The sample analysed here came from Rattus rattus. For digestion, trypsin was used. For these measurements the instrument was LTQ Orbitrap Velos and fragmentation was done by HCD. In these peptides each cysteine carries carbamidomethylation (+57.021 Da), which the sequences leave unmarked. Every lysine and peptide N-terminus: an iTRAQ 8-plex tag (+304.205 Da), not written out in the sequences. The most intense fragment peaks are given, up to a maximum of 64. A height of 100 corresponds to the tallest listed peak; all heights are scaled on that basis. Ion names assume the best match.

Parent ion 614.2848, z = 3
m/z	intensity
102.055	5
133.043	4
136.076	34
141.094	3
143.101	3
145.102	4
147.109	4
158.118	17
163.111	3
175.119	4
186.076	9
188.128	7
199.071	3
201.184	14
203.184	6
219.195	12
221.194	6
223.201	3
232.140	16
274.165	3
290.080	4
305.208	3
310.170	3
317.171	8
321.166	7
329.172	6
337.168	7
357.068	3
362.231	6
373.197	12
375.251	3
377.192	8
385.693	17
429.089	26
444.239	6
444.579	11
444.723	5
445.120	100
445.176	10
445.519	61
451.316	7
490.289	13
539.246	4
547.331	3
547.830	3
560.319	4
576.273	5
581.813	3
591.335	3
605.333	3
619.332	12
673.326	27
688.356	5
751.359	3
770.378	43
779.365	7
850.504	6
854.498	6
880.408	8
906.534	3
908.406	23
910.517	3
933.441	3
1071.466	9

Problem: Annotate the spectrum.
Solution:
imm(E): 102.06
imm(C(cam)): 133.04
imm(Y): 136.08
y1: 175.12
y2: 232.14
tag ion: 305.21
y6++: 337.17
b1: 362.23
y7++: 385.69
b2: 490.29
internal PPTQD: 539.25
y5: 576.27
a3: 591.34
b3: 619.33
y6: 673.33
y7: 770.38
b4: 779.37
a5: 880.41
b5: 908.41
y8: 933.44
b6: 1071.47

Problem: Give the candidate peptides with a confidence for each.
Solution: GQECEYPPTQDGR
Match confidence: confident, 99%
Other contenders: none

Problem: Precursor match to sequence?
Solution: The error is -2.1 ppm, given a calculated m/z of 614.2861.

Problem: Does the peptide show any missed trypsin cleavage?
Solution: The peptide contains none.